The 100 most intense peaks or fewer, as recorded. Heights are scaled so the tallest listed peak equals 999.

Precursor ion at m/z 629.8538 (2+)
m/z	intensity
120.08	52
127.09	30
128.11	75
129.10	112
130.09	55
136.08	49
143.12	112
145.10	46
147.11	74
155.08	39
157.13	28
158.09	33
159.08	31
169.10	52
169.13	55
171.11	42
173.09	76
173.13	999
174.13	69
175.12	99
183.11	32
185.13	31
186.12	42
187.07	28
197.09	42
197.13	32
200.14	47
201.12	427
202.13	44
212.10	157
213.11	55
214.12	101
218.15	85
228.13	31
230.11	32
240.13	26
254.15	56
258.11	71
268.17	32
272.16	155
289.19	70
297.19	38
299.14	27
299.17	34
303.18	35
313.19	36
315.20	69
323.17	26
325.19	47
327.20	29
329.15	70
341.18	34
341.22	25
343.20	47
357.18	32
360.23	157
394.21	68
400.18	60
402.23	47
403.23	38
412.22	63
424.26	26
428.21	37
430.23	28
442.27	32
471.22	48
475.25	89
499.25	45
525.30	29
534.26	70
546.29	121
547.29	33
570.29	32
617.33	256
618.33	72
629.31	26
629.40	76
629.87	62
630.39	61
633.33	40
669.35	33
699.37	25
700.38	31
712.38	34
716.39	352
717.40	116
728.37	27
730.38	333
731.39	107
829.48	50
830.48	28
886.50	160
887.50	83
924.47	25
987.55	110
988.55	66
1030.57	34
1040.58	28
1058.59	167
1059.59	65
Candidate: SIATGIVAADAAAK
ID confidence: 0.99
Modifications: none
Formula: C54H95N15O19
Calculated mass: 1257.6929 Da
Error: +0.1 ppm
Intensity explained: 69%
Backbone bonds with an ion: 12 of 13
Cleavage: one end was not made by the enzyme
Stretches of unproven order: S1-I2
Ions assigned:
147.11 → y1
218.15 → y2
289.19 → y3
360.23 → y4
475.25 → y5
546.29 → y6
617.33 → y7
716.39 → y8
829.48 → y9
886.50 → y10
987.55 → y11
1058.59 → y12
201.12 → b2
272.16 → b3
430.23 → b5
129.10 → y1-H2O
130.09 → y1-NH3
200.14 → y2-H2O
343.20 → y4-NH3
699.37 → y8-NH3
1040.58 → y12-H2O
183.11 → b2-H2O
254.15 → b3-H2O
412.22 → b5-H2O
525.30 → b6-H2O
173.13 → a2
143.12 → int. GI-CO
145.10 → int. AT-CO
155.08 → int. AT-H2O
157.13 → int. IA-CO
159.08 → int. TG
171.11 → int. GI
173.09 → int. AT
185.13 → int. IA
187.07 → int. AD
212.10 → int. ATG-H2O
214.12 → int. AAA
230.11 → int. ATG
258.11 → int. AAD
329.15 → int. AADA
341.22 → int. GIVA
357.18 → int. VAAD
174.13 → a2 13C
202.13 → b2 13C
213.11 → int. ATG-H2O 13C
547.29 → y6 13C
618.33 → y7 13C
717.40 → y8 13C
830.48 → y9 13C
887.50 → y10 13C
988.55 → y11 13C
1059.59 → y12 13C

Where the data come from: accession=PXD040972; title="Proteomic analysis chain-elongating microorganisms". Sample conditions: organism: Clostridium kluyveri-dominated enrichment culture; material: cell pellet; medium: mineral medium. The digesting enzyme was trypsin. Note that the data were acquired on Q Exactive with HCD fragmentation.